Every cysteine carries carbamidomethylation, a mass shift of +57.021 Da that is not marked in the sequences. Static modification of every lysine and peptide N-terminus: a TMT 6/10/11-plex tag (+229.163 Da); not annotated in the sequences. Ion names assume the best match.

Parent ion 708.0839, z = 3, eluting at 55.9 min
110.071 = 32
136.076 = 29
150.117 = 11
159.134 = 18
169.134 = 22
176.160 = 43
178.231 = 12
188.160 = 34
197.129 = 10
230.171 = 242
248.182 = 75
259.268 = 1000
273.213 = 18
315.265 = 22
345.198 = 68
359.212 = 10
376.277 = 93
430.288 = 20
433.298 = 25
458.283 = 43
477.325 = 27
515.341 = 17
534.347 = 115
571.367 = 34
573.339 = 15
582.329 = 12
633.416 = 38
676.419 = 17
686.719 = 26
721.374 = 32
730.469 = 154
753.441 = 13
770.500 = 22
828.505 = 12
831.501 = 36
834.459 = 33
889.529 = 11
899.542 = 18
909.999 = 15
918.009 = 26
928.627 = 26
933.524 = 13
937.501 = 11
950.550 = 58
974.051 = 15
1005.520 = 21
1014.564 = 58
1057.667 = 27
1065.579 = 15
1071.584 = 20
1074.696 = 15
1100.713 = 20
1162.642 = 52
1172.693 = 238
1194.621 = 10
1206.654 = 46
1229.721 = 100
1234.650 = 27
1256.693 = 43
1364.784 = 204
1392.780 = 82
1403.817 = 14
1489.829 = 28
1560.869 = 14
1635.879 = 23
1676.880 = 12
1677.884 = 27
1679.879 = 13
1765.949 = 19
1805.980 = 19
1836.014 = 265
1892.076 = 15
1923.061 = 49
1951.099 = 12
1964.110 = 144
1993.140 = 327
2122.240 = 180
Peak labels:
- y1 +K, 376.277
- y2 +T, 477.325
- y3 +G, 534.347
- y4 +V, 633.416
- y5 +P, 730.469
- y7 +GY, 950.550
- y8 +D, 1065.579
- y9 +E, 1194.621
- y12++ +ILK, 889.529
- b1 +D, 345.198
- b2 +I, 458.283
- b3 +L, 571.367
- b4 +K, 928.627
- b5 +E, 1057.667
- b6 +D, 1172.693
- b7 +G, 1229.721
- b8 +Y, 1392.780
- b9 +P, 1489.829
- y7-NH3, 933.524
- a2, 430.288
- a8, 1364.784
- prec, 2122.240
- imm Y, 136.076
- intact tag, 230.171
Leading candidate: DILKEDGYPVGTK
Certainty: confident, 99%
Modifications: only the fixed ones
Precursor mass error: +0.4 ppm
Intensity explained: 39%
Bond coverage: 12 of 12
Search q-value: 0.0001
From protein: Stage V sporulation protein AD (spoVAD, P40869)
Position in protein: 245-257
Taxon: Bacillus subtilis
Neutral mass: 2121.230 Da
Order not fixed by the main ion series: none

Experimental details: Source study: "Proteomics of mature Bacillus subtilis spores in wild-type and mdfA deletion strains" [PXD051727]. The specimen is from Bacillus subtilis PY79. Digestion: trypsin. Mass spectrometer: Orbitrap Fusion.